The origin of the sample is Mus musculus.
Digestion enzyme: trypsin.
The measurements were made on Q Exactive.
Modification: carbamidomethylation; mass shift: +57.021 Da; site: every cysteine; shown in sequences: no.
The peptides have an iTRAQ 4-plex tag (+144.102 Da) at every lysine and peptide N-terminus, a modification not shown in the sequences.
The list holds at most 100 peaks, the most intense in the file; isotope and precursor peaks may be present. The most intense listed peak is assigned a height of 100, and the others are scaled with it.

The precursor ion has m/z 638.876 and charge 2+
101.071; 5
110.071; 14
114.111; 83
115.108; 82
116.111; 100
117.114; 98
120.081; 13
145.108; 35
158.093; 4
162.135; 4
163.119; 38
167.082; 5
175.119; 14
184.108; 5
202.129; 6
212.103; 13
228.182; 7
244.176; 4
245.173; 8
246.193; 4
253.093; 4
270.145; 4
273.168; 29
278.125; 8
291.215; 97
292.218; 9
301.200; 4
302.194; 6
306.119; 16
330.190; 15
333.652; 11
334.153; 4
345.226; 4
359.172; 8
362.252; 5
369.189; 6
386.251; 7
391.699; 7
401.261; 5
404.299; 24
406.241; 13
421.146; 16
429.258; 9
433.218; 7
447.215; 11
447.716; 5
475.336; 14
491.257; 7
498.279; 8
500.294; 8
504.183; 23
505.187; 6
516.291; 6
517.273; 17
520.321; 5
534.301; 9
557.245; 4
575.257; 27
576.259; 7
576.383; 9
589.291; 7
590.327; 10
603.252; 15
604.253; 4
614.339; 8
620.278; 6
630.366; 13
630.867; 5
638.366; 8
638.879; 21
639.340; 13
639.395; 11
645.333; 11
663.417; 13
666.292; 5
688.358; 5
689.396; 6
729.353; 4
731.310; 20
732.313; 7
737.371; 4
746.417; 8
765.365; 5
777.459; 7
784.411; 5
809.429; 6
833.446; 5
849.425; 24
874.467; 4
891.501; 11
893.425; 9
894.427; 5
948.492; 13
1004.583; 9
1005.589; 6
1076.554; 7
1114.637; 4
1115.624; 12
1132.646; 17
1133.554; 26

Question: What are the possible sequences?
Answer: QLNNSTALK
Assignment confidence: 0.99

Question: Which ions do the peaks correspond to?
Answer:
291.22,y1
404.30,y2
475.34,y3
576.38,y4
663.42,y5
777.46,y6
891.50,y7
1004.58,y8
273.17,b1
386.25,b2
500.29,b3
614.34,b4
874.47,y7-NH3
784.41,b6-H2O
245.17,a1
630.37,precursor-NH3 2+
638.88,precursor 2+
101.07,Q immonium
145.11,tag ion
114.11,tag reporter
115.11,tag reporter
116.11,tag reporter
117.11,tag reporter
292.22,y1 13C
630.87,precursor-NH3 2+ 13C
1005.59,y8 13C

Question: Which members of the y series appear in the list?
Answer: y1, y2, y3, y4, y5, y6, y7 and y8.

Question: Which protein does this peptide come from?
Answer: Tektin-1 (Tekt1, Q9DAJ2), residues 231 to 239.